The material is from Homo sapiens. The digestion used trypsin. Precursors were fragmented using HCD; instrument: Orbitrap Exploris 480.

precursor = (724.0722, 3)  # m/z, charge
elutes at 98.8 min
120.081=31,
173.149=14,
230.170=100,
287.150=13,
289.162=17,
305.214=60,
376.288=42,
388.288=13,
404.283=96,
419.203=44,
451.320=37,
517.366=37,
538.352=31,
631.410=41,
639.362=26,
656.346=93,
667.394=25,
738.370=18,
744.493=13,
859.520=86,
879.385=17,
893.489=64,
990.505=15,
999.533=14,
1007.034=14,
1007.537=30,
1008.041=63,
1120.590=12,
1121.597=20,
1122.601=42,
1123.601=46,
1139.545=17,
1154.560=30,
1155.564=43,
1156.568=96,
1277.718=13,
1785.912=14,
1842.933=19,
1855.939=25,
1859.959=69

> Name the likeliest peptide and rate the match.
(+304.21)-VINIDFRDPEESK(+304.21) (99%)

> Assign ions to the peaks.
{"451.320": "y1", "538.352": "y2", "667.394": "y3", "893.489": "y5", "656.346": "y8²⁺", "404.283": "b1", "517.366": "b2", "631.410": "b3", "744.493": "b4", "859.520": "b5", "1277.718": "b8", "639.362": "b8²⁺", "990.505": "y6-H2O", "376.288": "a1", "419.203": "int(DFR)", "120.081": "Imm-F", "305.214": "cleaved tag"}

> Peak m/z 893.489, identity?
You are looking at y5 at m/z 893.489, which corresponds to the last 5 residues (PEESK), charge 1+.

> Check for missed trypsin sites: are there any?
Missed after R7; count 1.

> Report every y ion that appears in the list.
y1, y2, y3, y5 and y8.